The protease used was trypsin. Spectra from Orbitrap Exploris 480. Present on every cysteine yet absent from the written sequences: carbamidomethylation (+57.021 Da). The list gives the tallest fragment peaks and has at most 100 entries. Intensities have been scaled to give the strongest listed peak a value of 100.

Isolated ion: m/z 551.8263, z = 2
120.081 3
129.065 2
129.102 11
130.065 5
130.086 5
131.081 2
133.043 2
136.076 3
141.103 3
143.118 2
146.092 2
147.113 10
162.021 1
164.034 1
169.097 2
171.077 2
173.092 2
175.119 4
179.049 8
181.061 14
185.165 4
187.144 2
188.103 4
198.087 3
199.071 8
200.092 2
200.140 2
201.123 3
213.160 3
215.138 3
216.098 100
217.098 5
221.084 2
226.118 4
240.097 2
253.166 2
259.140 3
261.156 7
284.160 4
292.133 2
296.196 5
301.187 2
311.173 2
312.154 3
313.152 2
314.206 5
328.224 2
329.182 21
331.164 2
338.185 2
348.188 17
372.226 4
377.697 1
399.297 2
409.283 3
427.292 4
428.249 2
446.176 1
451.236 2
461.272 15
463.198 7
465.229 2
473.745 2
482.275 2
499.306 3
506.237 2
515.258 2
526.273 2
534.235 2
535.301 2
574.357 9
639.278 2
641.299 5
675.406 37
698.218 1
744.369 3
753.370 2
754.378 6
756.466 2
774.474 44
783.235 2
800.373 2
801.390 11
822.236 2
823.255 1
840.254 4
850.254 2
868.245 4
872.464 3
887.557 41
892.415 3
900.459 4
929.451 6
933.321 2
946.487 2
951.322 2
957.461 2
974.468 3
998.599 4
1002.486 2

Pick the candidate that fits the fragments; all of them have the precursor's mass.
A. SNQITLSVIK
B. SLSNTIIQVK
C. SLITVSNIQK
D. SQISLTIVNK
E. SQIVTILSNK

E = SQIVTILSNK. Matched b and y ions by option: 1 for A, 2 for B, 3 for C, 7 for D and 11 for E.

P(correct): 99%
What each peak is: 147.113 [y1], 261.156 [y2], 348.188 [y3], 461.272 [y4], 574.357 [y5], 675.406 [y6], 774.474 [y7], 887.557 [y8], 216.098 [b2], 329.182 [b3], 428.249 [b4], 129.102 [y1-H2O], 130.086 [y1-NH3], 331.164 [y3-NH3], 756.466 [y7-H2O], 499.306 [y9-H2O++], 198.087 [b2-H2O], 199.071 [b2-NH3], 311.173 [b3-H2O], 312.154 [b3-NH3], 188.103 [a2], 301.187 [a3], 185.165 [int. IV-CO], 187.144 [int. TI-CO], 201.123 [int. VT], 213.160 [int. IV], 215.138 [int. TI], 296.196 [int. IVT-H2O], 314.206 [int. IVT], 328.224 [int. TIL], 427.292 [int. IVTI]